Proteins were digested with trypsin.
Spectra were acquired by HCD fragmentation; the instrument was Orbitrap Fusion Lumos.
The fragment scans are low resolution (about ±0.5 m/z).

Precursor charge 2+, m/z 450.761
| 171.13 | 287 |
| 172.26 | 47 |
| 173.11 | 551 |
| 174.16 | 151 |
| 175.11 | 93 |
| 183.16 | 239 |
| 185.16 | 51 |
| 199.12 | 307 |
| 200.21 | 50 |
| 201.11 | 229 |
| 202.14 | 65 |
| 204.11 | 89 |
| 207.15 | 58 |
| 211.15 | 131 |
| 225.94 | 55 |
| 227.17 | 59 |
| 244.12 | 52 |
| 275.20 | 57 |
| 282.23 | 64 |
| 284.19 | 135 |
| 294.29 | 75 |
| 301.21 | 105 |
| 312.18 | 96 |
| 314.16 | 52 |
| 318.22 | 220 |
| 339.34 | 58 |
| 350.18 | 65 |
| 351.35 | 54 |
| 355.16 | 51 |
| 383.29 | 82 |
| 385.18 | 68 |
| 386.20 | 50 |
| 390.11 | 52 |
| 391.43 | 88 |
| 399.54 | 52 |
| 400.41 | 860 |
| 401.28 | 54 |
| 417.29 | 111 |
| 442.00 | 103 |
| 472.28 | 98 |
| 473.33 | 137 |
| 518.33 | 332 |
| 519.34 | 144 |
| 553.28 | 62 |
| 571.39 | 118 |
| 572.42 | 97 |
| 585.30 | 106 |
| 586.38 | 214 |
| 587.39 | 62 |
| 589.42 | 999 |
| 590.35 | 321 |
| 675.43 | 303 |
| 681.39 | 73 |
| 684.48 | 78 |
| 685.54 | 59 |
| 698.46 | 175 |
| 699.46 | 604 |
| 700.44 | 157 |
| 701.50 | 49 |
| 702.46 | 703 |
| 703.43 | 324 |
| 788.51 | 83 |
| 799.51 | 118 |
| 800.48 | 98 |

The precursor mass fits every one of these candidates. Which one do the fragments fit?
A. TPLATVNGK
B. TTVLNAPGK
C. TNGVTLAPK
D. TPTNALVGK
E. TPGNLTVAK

Best fit: A

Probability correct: 0.99
Labelled peaks:
a2+ 171.13
b2+ 199.12
y2+ 204.11
a3+ 284.19
b3-H2O+ 294.29
y3-NH3+ 301.21
b3+ 312.18
y3+ 318.22
b4+ 383.29
y8++ 400.41
y4+ 417.29
p-H2O++ 442.00
y5+ 518.33
y5+ isotope 519.34
y6-H2O+ 571.39
y6+ 589.42
y6+ isotope 590.35
y7-H2O+ 684.48
y7+ 702.46
y7+ isotope 703.43
y8+ 799.51